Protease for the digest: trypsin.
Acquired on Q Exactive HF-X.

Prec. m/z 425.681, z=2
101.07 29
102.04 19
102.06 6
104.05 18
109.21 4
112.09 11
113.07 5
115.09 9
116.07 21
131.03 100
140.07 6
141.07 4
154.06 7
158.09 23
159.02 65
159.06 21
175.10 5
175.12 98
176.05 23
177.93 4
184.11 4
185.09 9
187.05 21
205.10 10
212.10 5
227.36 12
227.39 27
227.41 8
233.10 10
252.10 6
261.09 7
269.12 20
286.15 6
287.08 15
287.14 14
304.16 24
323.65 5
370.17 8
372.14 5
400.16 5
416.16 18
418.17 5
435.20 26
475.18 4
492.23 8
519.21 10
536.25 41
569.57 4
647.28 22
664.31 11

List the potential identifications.
- M[Oxidation]NPGMER: 0.95

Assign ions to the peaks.
y1: 175.12
y3: 435.20
y2: 304.16
y1-NH3: 158.09
internal NPG: 269.12
b4: 416.16
M immonium: 104.05
y2-NH3: 287.14
R-NH3 immonium: 112.09
y4: 492.23
y2-H2O: 286.15
E immonium: 102.06
y3-NH3: 418.17
internal NPGM: 400.16

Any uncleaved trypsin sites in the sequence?
None were missed.